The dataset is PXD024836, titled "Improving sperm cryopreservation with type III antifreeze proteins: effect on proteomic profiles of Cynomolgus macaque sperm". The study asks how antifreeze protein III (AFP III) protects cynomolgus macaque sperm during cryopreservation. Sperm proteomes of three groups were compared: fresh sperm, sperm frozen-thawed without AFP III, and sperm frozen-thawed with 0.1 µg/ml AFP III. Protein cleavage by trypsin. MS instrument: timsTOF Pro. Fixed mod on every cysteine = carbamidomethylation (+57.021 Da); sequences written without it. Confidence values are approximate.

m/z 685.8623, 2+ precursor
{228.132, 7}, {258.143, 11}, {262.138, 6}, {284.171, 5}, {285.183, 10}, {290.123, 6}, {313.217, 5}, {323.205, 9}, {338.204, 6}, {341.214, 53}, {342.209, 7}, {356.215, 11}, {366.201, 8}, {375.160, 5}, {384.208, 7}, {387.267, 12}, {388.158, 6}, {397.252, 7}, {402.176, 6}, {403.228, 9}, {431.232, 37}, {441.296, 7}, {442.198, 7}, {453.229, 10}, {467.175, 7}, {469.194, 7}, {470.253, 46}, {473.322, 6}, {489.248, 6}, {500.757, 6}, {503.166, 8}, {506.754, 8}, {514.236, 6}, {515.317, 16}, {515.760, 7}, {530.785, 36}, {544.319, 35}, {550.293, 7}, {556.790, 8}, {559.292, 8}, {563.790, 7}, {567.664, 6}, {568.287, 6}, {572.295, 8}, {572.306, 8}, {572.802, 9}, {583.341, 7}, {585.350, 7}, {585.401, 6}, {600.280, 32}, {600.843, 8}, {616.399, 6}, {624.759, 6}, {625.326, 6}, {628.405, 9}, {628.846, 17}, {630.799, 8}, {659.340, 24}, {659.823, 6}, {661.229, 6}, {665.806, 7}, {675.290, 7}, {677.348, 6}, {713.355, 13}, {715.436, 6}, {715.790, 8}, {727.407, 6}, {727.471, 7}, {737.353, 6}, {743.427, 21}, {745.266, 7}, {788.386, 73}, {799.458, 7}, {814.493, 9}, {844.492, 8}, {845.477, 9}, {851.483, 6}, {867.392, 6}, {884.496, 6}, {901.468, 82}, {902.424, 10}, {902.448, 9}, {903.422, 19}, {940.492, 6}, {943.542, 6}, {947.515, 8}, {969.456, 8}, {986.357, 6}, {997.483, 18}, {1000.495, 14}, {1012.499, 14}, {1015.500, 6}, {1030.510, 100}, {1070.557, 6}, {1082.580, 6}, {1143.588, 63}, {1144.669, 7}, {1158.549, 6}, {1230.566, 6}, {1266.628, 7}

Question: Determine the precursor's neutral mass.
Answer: Applying (m/z − 1.00728) × 2 yields 1369.710 Da.

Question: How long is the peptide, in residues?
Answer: A total of 11 residues.

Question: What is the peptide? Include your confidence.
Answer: NLLEIEDIFHK (confident, 99%)

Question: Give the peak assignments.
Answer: b(2) = 228.132; y(2) = 284.171; a(3) = 313.217; b(3)-H2O = 323.205; internal LLE-H2O = 338.204; b(3) = 341.214; internal LLE = 356.215; y(3) = 431.232; b(4)-NH3 = 453.229; b(4) = 470.253; y(8)-H2O^2 = 506.754; y(8)^2 = 515.760; y(4) = 544.319; y(9)-NH3^2 = 563.790; y(9)^2 = 572.306; y(9)^2 13C = 572.802; b(5) = 583.341; y(10)^2 = 628.846; y(5) = 659.340; parent-NH3^2 = 677.348; y(6) = 788.386; y(7) = 901.468; b(8) = 940.492; y(8)-H2O = 1012.499; y(8) = 1030.510; y(9) = 1143.588

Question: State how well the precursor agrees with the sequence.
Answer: Using the theoretical m/z of 685.8694, one obtains an error of -10.3 ppm.

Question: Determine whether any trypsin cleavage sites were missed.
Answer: None.

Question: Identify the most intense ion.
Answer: The peak at m/z 1030.510 comes from y(8), that is, the last 8 residues (EIEDIFHK), charge 1+.

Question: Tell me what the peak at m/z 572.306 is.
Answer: Assignment for m/z 572.306: y(9)^2, i.e. the last 9 residues (LEIEDIFHK), charge 2+.